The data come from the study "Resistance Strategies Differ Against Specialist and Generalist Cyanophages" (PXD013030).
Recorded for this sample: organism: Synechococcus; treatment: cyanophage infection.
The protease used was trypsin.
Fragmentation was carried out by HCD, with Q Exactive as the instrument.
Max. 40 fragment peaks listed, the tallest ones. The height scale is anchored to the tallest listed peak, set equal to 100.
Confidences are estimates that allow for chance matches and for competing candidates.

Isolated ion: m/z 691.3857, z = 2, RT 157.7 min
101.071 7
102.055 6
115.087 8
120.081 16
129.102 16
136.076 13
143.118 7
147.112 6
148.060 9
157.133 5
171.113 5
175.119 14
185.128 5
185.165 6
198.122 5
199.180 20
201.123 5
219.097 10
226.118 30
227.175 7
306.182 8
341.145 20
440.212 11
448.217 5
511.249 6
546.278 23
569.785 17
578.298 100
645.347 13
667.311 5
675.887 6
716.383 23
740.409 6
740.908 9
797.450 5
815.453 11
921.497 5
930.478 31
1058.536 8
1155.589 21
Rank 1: LLPQDVAVGWQR
Reliability: 99%
Modified residues: none
Chemical formula: C63H100N18O17
Monoisotopic mass: 1380.7514 Da
Precursor error: +4.0 ppm
Matched intensity: 71%
Cleavages seen: 8 of 11
Identified fragments: 101.07 is immonium Q; 143.12 is VA-CO internal; 171.11 is VA internal; 175.12 is y1; 198.12 is PQ-CO internal; 199.18 is a2; 226.12 is PQ internal; 227.18 is b2; 341.15 is PQD internal; 440.21 is PQDV internal; 511.25 is PQDVA internal; 546.28 is y4; 569.79 is y10-NH3^2; 578.30 is y10^2; 645.35 is y5; 716.38 is y6; 815.45 is y7; 930.48 is y8; 1058.54 is y9; 1155.59 is y10